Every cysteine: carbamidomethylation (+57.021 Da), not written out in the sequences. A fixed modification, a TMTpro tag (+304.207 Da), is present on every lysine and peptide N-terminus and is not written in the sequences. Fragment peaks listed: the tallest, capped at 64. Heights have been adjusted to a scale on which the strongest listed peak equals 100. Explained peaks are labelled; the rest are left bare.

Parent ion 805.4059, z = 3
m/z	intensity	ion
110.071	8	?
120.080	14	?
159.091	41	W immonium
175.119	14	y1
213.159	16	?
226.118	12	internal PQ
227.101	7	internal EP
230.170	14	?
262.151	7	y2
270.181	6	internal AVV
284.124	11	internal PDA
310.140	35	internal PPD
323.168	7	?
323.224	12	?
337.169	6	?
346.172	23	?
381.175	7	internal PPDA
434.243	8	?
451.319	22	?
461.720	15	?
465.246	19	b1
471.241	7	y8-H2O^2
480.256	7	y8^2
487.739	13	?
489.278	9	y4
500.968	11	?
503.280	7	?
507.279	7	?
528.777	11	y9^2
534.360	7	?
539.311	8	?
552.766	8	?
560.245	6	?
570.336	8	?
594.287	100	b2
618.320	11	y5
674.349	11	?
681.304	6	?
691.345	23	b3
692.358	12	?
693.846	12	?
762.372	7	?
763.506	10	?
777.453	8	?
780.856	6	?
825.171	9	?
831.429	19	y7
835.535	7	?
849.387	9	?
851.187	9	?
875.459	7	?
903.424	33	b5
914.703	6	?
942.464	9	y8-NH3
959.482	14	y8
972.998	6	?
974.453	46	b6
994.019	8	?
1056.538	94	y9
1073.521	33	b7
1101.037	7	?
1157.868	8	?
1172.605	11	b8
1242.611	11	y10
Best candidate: CEPPDAVVWPQNVEQVSR, probability 0.99
Modifications: only the fixed ones; Chemical formula: C99[13C]7H165N27[15N]2O33S; Explained intensity: 62%; Backbone bonds with an ion: 14 of 17; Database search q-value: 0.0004

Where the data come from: Biological source: Homo sapiens. Conditions of this sample: run type: fraction series; material: spinal cord tissue; extract: high-pH reversed-phase peptide fraction; fraction: 57. Protease for the digest: trypsin. The instrument in this experiment was Orbitrap Astral; ions were fragmented by HCD.